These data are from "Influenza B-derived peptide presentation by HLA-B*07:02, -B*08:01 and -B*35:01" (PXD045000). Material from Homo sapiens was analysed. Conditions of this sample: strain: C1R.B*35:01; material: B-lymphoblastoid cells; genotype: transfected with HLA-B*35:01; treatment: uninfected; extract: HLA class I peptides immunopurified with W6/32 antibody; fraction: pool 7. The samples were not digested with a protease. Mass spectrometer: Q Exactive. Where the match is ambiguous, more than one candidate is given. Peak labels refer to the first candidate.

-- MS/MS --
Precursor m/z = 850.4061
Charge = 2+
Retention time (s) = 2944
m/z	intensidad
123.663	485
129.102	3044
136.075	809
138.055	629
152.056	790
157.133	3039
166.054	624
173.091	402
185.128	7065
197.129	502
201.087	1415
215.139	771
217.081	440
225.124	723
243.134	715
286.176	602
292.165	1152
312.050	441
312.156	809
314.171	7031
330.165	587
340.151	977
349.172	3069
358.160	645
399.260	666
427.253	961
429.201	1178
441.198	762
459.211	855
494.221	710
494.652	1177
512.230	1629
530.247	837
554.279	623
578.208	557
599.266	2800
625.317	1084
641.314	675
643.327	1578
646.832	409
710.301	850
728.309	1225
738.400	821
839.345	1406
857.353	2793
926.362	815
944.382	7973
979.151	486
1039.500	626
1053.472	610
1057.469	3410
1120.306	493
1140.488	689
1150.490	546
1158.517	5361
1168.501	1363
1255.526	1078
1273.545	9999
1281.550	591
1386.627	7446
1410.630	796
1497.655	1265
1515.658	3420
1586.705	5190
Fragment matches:
349.172: y3
512.230: y4
599.266: y5
728.309: y6
857.353: y7
944.382: y8
1057.469: y9
1158.517: y10
1273.545: y11
1386.627: y12
1515.658: y13
1586.705: y14
185.128: b2
314.171: b3
427.253: b4
643.327: b6
494.221: y4-H2O
710.301: y6-H2O
839.345: y7-H2O
1255.526: y11-H2O
1497.655: y13-H2O
625.317: b6-H2O
738.400: b7-H2O
157.133: a2
286.176: a3
399.260: a4
173.091: internal AE-CO
197.129: internal TL-H2O
201.087: internal AE
215.139: internal TL
217.081: internal DT
225.124: internal EL-H2O
243.134: internal EL
292.165: internal YK
312.156: internal LDT-H2O
330.165: internal LDT
340.151: internal ELD-H2O
358.160: internal ELD
429.201: internal AELD
459.211: internal ELDT
136.075: imm Y
Rank 1: IAELDTLSEESYKDS, 99%
Mods: none
Monoisotopic mass: 1698.7836 Da
Error: +8.3 ppm
Matched intensity: 84%
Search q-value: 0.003
Observed mass: 1698.798 Da
Order not shown by the fragments: K13-S15